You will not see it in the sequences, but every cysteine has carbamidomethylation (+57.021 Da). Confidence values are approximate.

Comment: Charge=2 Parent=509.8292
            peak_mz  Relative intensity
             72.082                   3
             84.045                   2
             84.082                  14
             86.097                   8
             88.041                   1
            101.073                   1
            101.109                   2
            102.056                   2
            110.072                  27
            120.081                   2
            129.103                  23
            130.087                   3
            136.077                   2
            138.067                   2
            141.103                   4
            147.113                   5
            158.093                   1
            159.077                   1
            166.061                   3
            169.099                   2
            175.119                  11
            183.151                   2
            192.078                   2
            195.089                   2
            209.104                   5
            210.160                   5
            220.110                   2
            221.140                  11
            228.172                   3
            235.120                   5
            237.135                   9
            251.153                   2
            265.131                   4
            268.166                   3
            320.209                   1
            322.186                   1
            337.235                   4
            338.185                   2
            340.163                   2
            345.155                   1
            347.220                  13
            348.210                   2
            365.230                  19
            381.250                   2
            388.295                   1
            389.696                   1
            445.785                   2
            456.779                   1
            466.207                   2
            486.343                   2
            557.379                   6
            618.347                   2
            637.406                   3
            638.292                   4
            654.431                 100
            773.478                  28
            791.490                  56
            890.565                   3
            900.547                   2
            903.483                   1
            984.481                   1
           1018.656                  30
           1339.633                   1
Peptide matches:
1. KVHPAVIVR - confident, 99%
Modified residues: none
Elemental formula: C47H83N15O10
Precursor mass error: -0.9 ppm
Backbone bonds with an ion: 6 of 8
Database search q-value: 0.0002
Precursor neutral mass: 1017.644 Da
Order taken from the database: V6-V8
Matched peaks: imm. V at 72.082 | imm. K-NH3 at 84.082 | imm. L/I at 86.097 | a1 at 101.109 | imm. H at 110.072 | internal PA-CO at 141.103 | y1-NH3 at 158.093 | internal PA at 169.099 | y1 at 175.119 | b2-H2O at 210.160 | b2 at 228.172 | internal HP at 235.120 | internal VH at 237.135 | internal PAV at 268.166 | a3 at 337.235 | b3-H2O at 347.220 | b3 at 365.230 | internal PAVI at 381.250 | y8++ at 445.785 | y4 at 486.343 | y5 at 557.379 | y6-NH3 at 637.406 | y6 at 654.431 | y7 at 791.490 | y8 at 890.565 | p at 1018.656

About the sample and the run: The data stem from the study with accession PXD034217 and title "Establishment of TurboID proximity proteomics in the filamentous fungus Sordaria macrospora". The sample was prepared from Sordaria macrospora. Conditions of this sample: material: mycelium; medium: Sordaria Westergaard's medium with 50 nM biotin and 40 mg/L arginine; time: 4 days growth; treatment: biotin boost 10 µM, 30 min; extract: biotin affinity purification (Strep-Tactin). The protease here was trypsin. Acquisition instrument: Q Exactive HF. Note that fragments of known charge are reported as if singly charged.